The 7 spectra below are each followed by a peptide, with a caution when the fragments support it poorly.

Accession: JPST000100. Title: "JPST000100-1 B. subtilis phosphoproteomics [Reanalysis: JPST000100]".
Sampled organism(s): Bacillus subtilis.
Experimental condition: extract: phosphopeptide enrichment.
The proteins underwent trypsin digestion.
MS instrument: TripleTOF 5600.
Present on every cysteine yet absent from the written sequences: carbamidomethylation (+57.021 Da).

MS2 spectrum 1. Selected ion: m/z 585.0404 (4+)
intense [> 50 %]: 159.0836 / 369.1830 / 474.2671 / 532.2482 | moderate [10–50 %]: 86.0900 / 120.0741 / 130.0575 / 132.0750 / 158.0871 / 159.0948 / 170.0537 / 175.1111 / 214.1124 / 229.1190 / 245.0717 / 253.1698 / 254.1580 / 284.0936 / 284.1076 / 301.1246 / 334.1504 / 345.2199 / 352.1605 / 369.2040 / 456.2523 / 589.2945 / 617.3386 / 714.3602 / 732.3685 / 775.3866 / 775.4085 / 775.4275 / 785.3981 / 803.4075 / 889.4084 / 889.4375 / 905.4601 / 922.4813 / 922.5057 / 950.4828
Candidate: RPDYISAFWNVVNWDEVAR, probability 0.99
What each peak is:
mz,ion
229.1190,int(EV)
254.1580,b2
345.2199,y3
352.1605,b3-NH3
369.1830,b3
456.2523,y4-H2O
474.2671,y4
532.2482,b4
589.2945,y5
714.3602,b6-H2O
732.3685,b6
775.3866,y6
775.4085,a7
785.3981,b7-H2O
803.4075,b7
889.4084,y7
922.4813,a8
950.4828,b8

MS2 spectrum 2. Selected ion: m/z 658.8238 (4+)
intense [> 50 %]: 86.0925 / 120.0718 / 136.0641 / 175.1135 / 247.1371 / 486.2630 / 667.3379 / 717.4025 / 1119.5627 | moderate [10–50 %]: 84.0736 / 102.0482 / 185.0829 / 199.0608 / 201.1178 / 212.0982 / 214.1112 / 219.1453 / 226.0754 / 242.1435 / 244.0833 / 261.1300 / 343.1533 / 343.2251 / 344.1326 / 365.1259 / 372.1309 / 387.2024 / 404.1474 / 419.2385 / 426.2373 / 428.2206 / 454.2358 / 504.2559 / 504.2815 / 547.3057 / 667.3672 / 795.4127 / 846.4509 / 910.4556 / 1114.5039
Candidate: TPINEDGTVEIITEGSEEGLQIMR via the M+1 peak, probability 0.85
What each peak is:
mz,ion
419.2385,y3
426.2373,b4
547.3057,y4
717.4025,y6
846.4509,y7
1119.5627,y10

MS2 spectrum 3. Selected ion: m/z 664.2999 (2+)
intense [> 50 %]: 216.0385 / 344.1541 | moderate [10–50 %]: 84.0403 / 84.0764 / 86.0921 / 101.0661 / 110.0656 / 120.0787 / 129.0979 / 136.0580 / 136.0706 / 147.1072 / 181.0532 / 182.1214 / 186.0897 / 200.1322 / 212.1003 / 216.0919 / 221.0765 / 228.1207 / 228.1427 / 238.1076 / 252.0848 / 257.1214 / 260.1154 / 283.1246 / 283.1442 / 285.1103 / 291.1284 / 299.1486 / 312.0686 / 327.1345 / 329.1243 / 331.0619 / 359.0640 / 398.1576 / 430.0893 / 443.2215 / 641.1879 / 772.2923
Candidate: SQQVLPNADY(ph)L, probability 0.90
What each peak is:
mz,ion
327.1345,b3-NH3
344.1541,b3
443.2215,b4
772.2923,y6

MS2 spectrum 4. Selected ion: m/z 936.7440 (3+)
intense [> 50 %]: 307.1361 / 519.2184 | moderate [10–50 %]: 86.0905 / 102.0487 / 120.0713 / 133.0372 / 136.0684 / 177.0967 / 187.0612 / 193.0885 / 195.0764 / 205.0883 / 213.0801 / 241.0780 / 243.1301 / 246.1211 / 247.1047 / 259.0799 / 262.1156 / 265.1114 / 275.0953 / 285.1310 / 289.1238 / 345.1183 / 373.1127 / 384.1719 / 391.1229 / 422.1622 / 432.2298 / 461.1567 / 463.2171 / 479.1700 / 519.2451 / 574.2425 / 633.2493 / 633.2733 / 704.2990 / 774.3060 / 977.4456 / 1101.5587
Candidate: EYGELMSMEEIVAEGYCIANPDCK, probability 0.60
What each peak is:
mz,ion
265.1114,a2
275.0953,b2-H2O
307.1361,y2
373.1127,int(PDC)
422.1622,y3
461.1567,b4-H2O
463.2171,int(YGEL)
479.1700,b4
519.2184,y4
574.2425,b5-H2O
633.2733,y5
704.2990,y6

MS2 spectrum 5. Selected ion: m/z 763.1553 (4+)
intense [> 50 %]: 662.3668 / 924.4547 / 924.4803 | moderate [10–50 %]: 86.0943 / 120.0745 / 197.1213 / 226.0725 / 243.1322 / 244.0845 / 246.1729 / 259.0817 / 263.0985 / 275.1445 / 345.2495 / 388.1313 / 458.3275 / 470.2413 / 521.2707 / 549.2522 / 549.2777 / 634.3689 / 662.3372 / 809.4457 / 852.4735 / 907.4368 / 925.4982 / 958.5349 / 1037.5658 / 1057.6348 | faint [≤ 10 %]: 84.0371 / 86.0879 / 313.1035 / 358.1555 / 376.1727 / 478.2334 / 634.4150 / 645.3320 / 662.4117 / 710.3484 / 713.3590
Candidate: RYASALFDIANESAQLNQVEEELIVVK, probability 0.90
What each peak is:
mz,ion
86.0943,imm L/I
243.1322,int(EL)
275.1445,b5++
345.2495,y3
458.3275,y4
478.2334,b4
549.2777,b5
634.3689,a6
645.3320,b6-NH3
662.3668,b6
809.4457,b7
907.4368,b8-NH3
924.4547,b8
958.5349,y8
1057.6348,y9

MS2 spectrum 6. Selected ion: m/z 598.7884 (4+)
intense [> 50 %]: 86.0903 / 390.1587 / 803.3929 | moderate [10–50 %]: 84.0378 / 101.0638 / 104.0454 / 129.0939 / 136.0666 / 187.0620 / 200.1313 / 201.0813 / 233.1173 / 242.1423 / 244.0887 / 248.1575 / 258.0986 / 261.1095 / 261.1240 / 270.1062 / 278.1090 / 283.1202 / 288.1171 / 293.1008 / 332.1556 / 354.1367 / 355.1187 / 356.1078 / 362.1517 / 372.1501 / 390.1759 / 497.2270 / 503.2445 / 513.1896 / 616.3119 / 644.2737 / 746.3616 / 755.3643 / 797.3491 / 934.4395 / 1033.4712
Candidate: TGEAGDLPYEILQAMGDQENIK, probability 0.60
What each peak is:
mz,ion
270.1062,b3-H2O
288.1171,b3
503.2445,y9++
513.1896,b6-H2O
746.3616,y6
803.3929,y7
934.4395,y8

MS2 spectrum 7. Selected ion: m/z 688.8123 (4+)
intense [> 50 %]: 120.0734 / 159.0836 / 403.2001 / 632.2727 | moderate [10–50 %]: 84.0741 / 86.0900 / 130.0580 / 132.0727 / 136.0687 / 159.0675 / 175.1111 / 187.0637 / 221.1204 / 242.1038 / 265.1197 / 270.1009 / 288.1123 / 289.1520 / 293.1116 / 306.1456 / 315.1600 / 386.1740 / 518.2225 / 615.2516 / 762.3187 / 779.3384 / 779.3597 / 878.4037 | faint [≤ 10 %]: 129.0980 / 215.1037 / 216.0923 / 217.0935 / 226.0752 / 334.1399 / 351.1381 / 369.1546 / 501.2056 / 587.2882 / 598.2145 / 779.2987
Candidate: DATFGIYENTDKGEFWVFNDNGGR, probability 0.60
What each peak is:
mz,ion
270.1009,b3-H2O
288.1123,b3
386.1740,y4-NH3
403.2001,y4
501.2056,y5-NH3
518.2225,y5
587.2882,b6-H2O
615.2516,y6-NH3
632.2727,y6
762.3187,y7-NH3
779.3384,y7
878.4037,y8